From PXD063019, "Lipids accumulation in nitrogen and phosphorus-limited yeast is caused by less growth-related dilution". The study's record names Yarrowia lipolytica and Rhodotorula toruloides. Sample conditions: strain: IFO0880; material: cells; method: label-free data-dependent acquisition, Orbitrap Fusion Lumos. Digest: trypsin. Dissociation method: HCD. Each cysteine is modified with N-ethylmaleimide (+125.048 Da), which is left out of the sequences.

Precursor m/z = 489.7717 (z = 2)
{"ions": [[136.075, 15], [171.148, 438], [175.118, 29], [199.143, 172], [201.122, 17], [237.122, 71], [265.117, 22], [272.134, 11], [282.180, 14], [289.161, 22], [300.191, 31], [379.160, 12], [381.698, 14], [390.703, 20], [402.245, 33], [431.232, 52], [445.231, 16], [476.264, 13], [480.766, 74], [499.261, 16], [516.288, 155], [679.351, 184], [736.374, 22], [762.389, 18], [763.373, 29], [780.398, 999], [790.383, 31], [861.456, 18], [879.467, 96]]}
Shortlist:
1. VVTYNLNR - 99%
Mods: none
Error: -0.6 ppm
Matched intensity: 97%
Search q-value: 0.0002
What each peak is: 136.075 -> immonium Y, 171.148 -> a2, 175.118 -> y1, 199.143 -> b2, 201.122 -> int. VT, 237.122 -> int. TY-CO, 265.117 -> int. TY, 272.134 -> y2-NH3, 282.180 -> b3-H2O, 289.161 -> y2, 300.191 -> b3, 379.160 -> int. TYN, 381.698 -> y6-H2O(2+), 390.703 -> y6(2+), 402.245 -> y3, 431.232 -> y7-H2O(2+), 480.766 -> precursor-H2O(2+), 499.261 -> y4-NH3, 516.288 -> y4, 679.351 -> y5, 762.389 -> y6-H2O, 763.373 -> y6-NH3, 780.398 -> y6, 861.456 -> y7-H2O, 879.467 -> y7